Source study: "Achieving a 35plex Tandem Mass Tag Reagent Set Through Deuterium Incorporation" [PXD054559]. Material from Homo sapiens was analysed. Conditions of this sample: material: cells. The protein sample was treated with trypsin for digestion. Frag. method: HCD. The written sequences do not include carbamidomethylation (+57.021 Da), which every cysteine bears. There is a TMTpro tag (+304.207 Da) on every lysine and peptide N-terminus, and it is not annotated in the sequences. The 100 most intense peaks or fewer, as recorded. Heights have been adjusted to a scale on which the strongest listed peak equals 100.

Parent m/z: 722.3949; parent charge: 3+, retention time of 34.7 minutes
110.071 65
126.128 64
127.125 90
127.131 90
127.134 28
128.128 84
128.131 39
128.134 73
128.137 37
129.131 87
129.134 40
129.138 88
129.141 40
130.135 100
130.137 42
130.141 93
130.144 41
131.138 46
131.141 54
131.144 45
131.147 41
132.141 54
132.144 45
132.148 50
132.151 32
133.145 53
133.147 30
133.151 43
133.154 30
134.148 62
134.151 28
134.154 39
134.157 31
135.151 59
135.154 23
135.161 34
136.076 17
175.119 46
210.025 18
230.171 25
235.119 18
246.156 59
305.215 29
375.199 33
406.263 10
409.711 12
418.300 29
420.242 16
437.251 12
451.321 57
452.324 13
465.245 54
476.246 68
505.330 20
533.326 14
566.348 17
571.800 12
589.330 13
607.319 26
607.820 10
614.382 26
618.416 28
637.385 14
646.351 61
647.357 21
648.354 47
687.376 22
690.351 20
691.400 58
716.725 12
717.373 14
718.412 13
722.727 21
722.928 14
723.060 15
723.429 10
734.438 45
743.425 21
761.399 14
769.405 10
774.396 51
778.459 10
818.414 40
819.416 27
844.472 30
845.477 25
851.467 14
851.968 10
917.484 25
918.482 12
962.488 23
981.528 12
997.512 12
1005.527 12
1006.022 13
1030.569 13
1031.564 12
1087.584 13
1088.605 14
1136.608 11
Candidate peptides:
1. CPGAAGVLGPHTEYK | secure, 99%
Theoretical neutral mass: 2164.1596 Da; Cleavages seen: 12 of 14; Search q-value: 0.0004; Source protein: Thiamine-triphosphatase (THTPA, Q9BU02); Species: Homo sapiens; Neutral mass: 2164.163 Da
Fragment matches: Imm-H 110.071, reporter 126.128, reporter 127.125, reporter 127.131, reporter 127.134, reporter 128.128, reporter 128.131, reporter 128.134, reporter 128.137, reporter 129.131, reporter 129.134, reporter 129.138, reporter 129.141, reporter 130.135, reporter 130.137, reporter 130.141, reporter 130.144, reporter 131.138, reporter 131.141, reporter 131.144, reporter 131.147, reporter 132.141, reporter 132.144, reporter 132.148, reporter 132.151, reporter 133.145, reporter 133.147, reporter 133.151, reporter 133.154, reporter 134.148, reporter 134.151, reporter 134.154, reporter 134.157, reporter 135.151, reporter 135.154, reporter 135.161, Imm-Y 136.076, tag ion 305.215, a1+ 437.251, y1+ 451.321, y1+ isotope 452.324, b1+ 465.245, y2+ 614.382, b4+ 690.351, parent-NH3+++ 716.725, y3+ 743.425, b5+ 761.399, b6+ 818.414, b6+ isotope 819.416, y4+ 844.472, y4+ isotope 845.477, b7+ 917.484, b7+ isotope 918.482, y5+ 981.528, b8+ 1030.569, b8+ isotope 1031.564, b9+ 1087.584